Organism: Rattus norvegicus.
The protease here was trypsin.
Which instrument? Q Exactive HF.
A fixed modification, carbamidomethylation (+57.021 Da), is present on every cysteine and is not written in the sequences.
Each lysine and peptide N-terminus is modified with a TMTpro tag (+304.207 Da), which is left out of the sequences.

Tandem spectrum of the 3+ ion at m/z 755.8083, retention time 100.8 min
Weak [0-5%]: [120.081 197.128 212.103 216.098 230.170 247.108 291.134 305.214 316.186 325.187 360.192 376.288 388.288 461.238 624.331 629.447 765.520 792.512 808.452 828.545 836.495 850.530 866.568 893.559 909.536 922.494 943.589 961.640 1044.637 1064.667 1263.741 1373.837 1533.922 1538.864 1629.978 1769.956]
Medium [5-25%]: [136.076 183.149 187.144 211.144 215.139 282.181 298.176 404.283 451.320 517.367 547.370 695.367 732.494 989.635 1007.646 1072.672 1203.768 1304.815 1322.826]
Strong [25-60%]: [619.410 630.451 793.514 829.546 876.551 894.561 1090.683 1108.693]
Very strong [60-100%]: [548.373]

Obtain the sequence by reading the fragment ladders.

Charge 3+ and m/z 755.8083 put the neutral mass of the precursor at 2264.403 Da.

y ions read from the C-terminal end; the starting point is water plus a proton (19.018):
y1 451.320: +432.302 = K(+304.21)
y2 548.373: +97.053 = P
y3 619.410: +71.037 = A
y4 732.494: +113.084 = L/I
y5 829.546: +97.052 = P
y6 943.589: +114.043 = N
y7 1044.637: +101.048 = T
Between the last y ion and the whole peptide (MH+): 1220.77 = residues left unassigned

b ladder (N-terminus first), start = proton (1.007):
b1 404.283: +403.276 = V with the terminal +304.21
b2 517.367: +113.084 = L/I
b3 630.451: +113.084 = L/I
b4 793.514: +163.063 = Y
b5 894.561: +101.047 = T
b6 1007.646: +113.085 = L/I
b7 1108.693: +101.047 = T
b9 1322.826: +214.133 = tentatively L/I + T, order unknown
b11 1533.922: +211.096 = tentatively N + P, order unknown

Joining the ladders at b 1108.693 and y 1044.637: 113.09 = L/I

VILYTITLTNPLAPK matches; calculated mass 2264.400 Da. The ladders do not distinguish L from I.

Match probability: 99%
Ions assigned: 548.373 is y2; 894.561 is b5; 793.514 is b4; 876.551 is b5-H2O; 630.451 is b3; 829.546 is y5; 1090.683 is b7-H2O; 619.410 is y3; 1108.693 is b7; 989.635 is b6-H2O; 517.367 is b2; 298.176 is int. TIT-H2O; 451.320 is y1; 1007.646 is b6; 136.076 is imm(Y); 211.144 is int. PL; 183.149 is int. PL-CO; 404.283 is b1; 187.144 is int. TI-CO; 282.181 is int. PLA; 1203.768 is b8-H2O; 215.139 is int. TI; 1304.815 is b9-H2O; 732.494 is y4; 1322.826 is b9; 197.128 is int. TI-H2O; 305.214 is whole tag; 1629.978 is b12-NH3; 316.186 is int. TIT; 1533.922 is b11; 943.589 is y6; 765.520 is a4; 325.187 is int. NPL; 866.568 is a5; 216.098 is int. TN; 212.103 is int. NP; 1044.637 is y7; 376.288 is a1